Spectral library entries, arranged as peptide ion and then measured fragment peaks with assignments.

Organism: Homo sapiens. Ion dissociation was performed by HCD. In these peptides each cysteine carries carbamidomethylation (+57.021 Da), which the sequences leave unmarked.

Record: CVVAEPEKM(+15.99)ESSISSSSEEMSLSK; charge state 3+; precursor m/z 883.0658
129.102 -> 40 = y1-H2O
133.043 -> 71 = a1
173.129 -> 44
232.111 -> 748 = a2
234.146 -> 72 = y2
260.106 -> 701 = b2
331.184 -> 61 = a3
347.229 -> 50 = y3
355.196 -> 62 = internal PEK
359.175 -> 412 = b3
430.209 -> 164 = b4
431.218 -> 58
434.259 -> 115 = y4
460.186 -> 48
559.254 -> 223 = b5
565.299 -> 89 = y5
595.264 -> 92 = b10²⁺
638.787 -> 54 = b11²⁺
664.289 -> 171
673.290 -> 161 = b12-H2O²⁺
682.296 -> 59 = b12²⁺
694.351 -> 88 = y6
718.306 -> 77 = internal PEKM(+15.99)ES
729.837 -> 43 = y14²⁺
769.325 -> 52
773.337 -> 41 = b14-H2O²⁺
787.331 -> 56
805.341 -> 79
823.382 -> 106 = y7
910.417 -> 204 = y8
918.422 -> 80
997.450 -> 286 = y9
1005.438 -> 65
1012.957 -> 52
1013.479 -> 80
1035.961 -> 50 = y19-H2O²⁺
1036.474 -> 119 = y19-NH3²⁺
1044.972 -> 404 = y19²⁺
1084.482 -> 368 = y10
1100.476 -> 43 = y20-H2O²⁺
1100.991 -> 91 = y20-NH3²⁺
1109.496 -> 84 = y20²⁺
1113.011 -> 56 = y21-CH4SO²⁺
1127.525 -> 44
1136.501 -> 45 = y21-NH3²⁺
1145.011 -> 163 = y21²⁺
1145.512 -> 302 = y21²⁺ isotope
1153.513 -> 125 = y11-H2O
1162.538 -> 91 = y22-CH4SO²⁺
1163.056 -> 98
1171.513 -> 999 = y11
1176.579 -> 39
1177.018 -> 42
1185.532 -> 80 = y22-H2O²⁺
1194.539 -> 245 = y22²⁺
1195.038 -> 409 = y22²⁺ isotope
1251.033 -> 74 = b23²⁺
1276.564 -> 49 = b11
1284.609 -> 78 = y12
1285.590 -> 65
1345.569 -> 123 = b12-H2O
1363.592 -> 96 = b12
1371.617 -> 93 = y13
1458.638 -> 57 = y14
Confidence in the match: 0.99

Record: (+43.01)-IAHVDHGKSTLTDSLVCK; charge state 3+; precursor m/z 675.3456
129.102 -> 735 = a1
130.086 -> 104 = y1-NH3
133.043 -> 99 = immonium C(cam)
136.076 -> 102
147.113 -> 152 = y1
157.097 -> 181 = b1
157.133 -> 108
175.118 -> 79
181.108 -> 70 = internal AH-CO
185.129 -> 119
186.123 -> 98 = internal GK
187.144 -> 70
209.103 -> 103 = internal AH
260.105 -> 84 = internal VC
289.133 -> 128 = y2-H2O
290.117 -> 92 = y2-NH3
298.212 -> 100
307.143 -> 847 = y2
322.186 -> 85
337.198 -> 80 = a3
337.672 -> 119
352.161 -> 78 = internal HVD
365.193 -> 177 = b3
373.189 -> 108 = internal LVC
381.187 -> 85
406.211 -> 154 = y3
429.731 -> 80
451.234 -> 99 = b8²⁺
464.259 -> 80 = b4
489.220 -> 72 = internal HVDH
579.286 -> 91 = b5
599.635 -> 91 = y16³⁺
606.328 -> 162 = y5
617.334 -> 86 = y11-H2O²⁺
621.304 -> 381
623.314 -> 78 = y17³⁺
639.805 -> 75
641.349 -> 169
641.849 -> 170
642.352 -> 999
661.009 -> 69
665.345 -> 126
721.356 -> 127 = y6
722.864 -> 108
723.371 -> 152 = y13²⁺
731.864 -> 71
744.364 -> 94 = b14-H2O²⁺
753.371 -> 97 = b14²⁺
780.394 -> 138
781.404 -> 195
822.402 -> 314 = y7
830.418 -> 128 = y15²⁺
898.946 -> 73 = y16²⁺
908.463 -> 107
909.461 -> 131
934.470 -> 142 = y17²⁺
935.485 -> 177 = y8
979.493 -> 77
980.495 -> 183
1036.530 -> 90 = y9
1050.532 -> 116
1051.530 -> 137
1123.564 -> 193 = y10
1308.673 -> 75 = y12
Confidence in the match: 0.99

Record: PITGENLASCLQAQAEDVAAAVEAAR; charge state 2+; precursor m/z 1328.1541
175.119 -> 303 = y1
185.165 -> 266
213.159 -> 286
317.191 -> 238 = y3
389.179 -> 169
446.236 -> 456 = y4
498.261 -> 245 = b5
545.307 -> 342 = y5
562.182 -> 217
571.390 -> 155
579.258 -> 214
595.268 -> 181 = b6-NH3
612.294 -> 280 = b6
616.346 -> 331 = y6
687.379 -> 434 = y7
697.385 -> 188 = a7
708.351 -> 160 = b7-NH3
725.386 -> 391 = b7
758.417 -> 601 = y8
779.400 -> 248 = b8-NH3
796.425 -> 370 = b8
857.481 -> 516 = y9
883.440 -> 214 = b9
972.510 -> 405 = y10
973.498 -> 166
1016.562 -> 294
1018.536 -> 160
1087.582 -> 172
1101.564 -> 400 = y11
1102.551 -> 184
1117.573 -> 164
1156.567 -> 239 = b11
1172.589 -> 887 = y12
1219.646 -> 195
1265.583 -> 156
1274.588 -> 256
1283.618 -> 160 = y13-NH3
1284.631 -> 306 = b12
1300.643 -> 651 = y13
1319.151 -> 189 = precursor-H2O²⁺
1319.669 -> 748 = precursor-NH3²⁺
1320.147 -> 423
1355.653 -> 305 = b13
1371.687 -> 999 = y14
1373.657 -> 216
1391.696 -> 153
1419.748 -> 169
1483.702 -> 237 = b14
1499.739 -> 651 = y15
1565.800 -> 194
1566.827 -> 269
1577.767 -> 158
1612.837 -> 516 = y16
1772.848 -> 383 = y17
1783.788 -> 171
1859.893 -> 888 = y18
1897.871 -> 215 = b18
1930.945 -> 784 = y19
1931.925 -> 600
1932.955 -> 244
1968.914 -> 197 = b19
2043.989 -> 186 = y20
2044.966 -> 191
2158.028 -> 214 = y21
Confidence in the match: 0.99